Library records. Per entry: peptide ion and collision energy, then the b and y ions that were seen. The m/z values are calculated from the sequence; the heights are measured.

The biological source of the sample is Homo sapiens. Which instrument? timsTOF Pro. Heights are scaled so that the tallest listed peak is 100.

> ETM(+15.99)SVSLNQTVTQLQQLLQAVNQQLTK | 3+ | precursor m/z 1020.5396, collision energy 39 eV
489.303 45 y4
617.362 82 y5
651.265 41 b6
692.401 34 y12^2+
731.405 27 y6
830.473 46 y7
901.510 45 y8
1006.451 46 b9
1029.569 39 y9
1142.653 60 y10
1148.635 65 y20^2+
1206.567 8 b11
1248.693 49 y22^2+
1383.795 100 y12

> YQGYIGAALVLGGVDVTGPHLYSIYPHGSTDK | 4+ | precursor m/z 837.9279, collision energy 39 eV
292.129 79 b2
349.151 55 b3
507.241 52 y5
512.214 63 b4
682.320 50 b6
741.353 64 y7
753.357 41 b7
807.899 61 y14^2+
824.394 35 b8
886.934 61 y16^2+
904.416 30 y8
936.468 63 y17^2+
937.478 42 b9
993.981 44 y18^2+
1017.500 65 y9
1036.546 65 b10
1043.516 51 y19^2+
1072.026 58 y20^2+
1100.537 100 y21^2+
1104.532 37 y10
1157.079 75 y22^2+
1206.613 59 y23^2+
1267.595 34 y11
1298.674 37 y25^2+

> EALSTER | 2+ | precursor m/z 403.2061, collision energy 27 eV
304.162 82 y2
405.209 100 y3
492.241 82 y4
605.325 44 y5
676.362 41 y6

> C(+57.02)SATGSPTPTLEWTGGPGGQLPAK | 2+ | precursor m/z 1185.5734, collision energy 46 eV
315.203 80 y3
420.155 85 b4
428.287 73 y4
477.176 90 b5
564.208 66 b6
613.367 100 y6
762.309 42 b8
767.441 43 y8
824.462 13 y9
881.484 77 y10
960.409 62 b10
982.532 68 y11
1073.493 61 b11
1168.611 63 y12
1489.663 46 b14

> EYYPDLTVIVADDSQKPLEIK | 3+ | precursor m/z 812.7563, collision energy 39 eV
260.197 59 y2
293.113 100 b2
456.177 16 b3
471.785 91 y8^2+
529.298 62 y9^2+
599.376 37 y5
622.330 52 y11^2+
671.864 97 y12^2+
727.471 70 y6
728.406 96 y13^2+
777.940 76 y14^2+
828.464 19 y15^2+
855.530 14 y7
885.006 75 y16^2+
942.520 50 y17^2+
942.562 87 y8
981.456 34 b8
991.046 60 y18^2+
1057.589 46 y9
1072.578 76 y19^2+
1172.616 49 y10
1243.653 62 y11
1342.721 60 y12
1455.805 56 y13

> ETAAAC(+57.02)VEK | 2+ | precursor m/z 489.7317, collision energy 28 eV
231.098 41 b2
276.155 59 y2
302.135 26 b3
375.224 100 y3
535.254 35 y4
606.292 84 y5
677.329 48 y6
748.366 54 y7
849.413 56 y8

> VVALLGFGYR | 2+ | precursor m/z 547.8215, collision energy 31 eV
383.265 38 b4
542.272 33 y4
599.294 36 y5
712.378 100 y6
825.462 34 y7
896.499 53 y8
995.567 14 y9

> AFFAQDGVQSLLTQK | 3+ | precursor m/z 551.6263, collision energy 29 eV
245.155 100 y4^2+
489.303 51 y4
689.419 74 y6
737.325 59 b7
973.568 42 y9
1088.595 37 y10

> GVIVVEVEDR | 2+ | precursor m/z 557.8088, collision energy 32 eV
270.181 23 b3
290.146 23 y2
369.250 34 b4
419.188 34 y3
518.257 59 y4
647.299 40 y5
746.368 88 y6
845.436 100 y7
958.520 47 y8

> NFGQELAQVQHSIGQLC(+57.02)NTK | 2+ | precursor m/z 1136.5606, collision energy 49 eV
447.199 64 b4
522.234 71 y4
576.241 69 b5
635.318 84 y5
689.325 24 b6
760.362 99 b7
763.377 66 y6
820.398 22 y7
888.421 41 b8
933.482 58 y8
987.489 56 b9
1020.514 9 y9
1115.548 62 b10
1157.573 65 y10
1285.632 100 y11
1384.700 16 y12
1512.759 58 y13

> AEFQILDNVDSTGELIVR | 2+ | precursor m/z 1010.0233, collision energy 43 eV
274.187 40 y2
348.155 45 b3
387.271 42 y3
476.214 62 b4
500.355 40 y4
589.298 100 b5
629.398 50 y5
686.420 67 y6
702.382 84 b6
787.467 23 y7
817.409 53 b7
874.499 40 y8
931.452 35 b8
989.526 4 y9
1030.520 62 b9
1088.595 22 y10
1145.547 12 b10
1202.638 50 y11
1232.579 49 b11
1317.664 22 y12
1390.649 40 b13
1430.749 55 y13
1543.833 27 y14

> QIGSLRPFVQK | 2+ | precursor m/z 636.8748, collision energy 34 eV
374.240 56 y3
618.361 51 y5
655.389 70 b6
774.462 69 y6
887.546 82 y7
974.578 90 y8
998.578 76 b9
1031.600 100 y9
1126.637 63 b10
1144.684 65 y10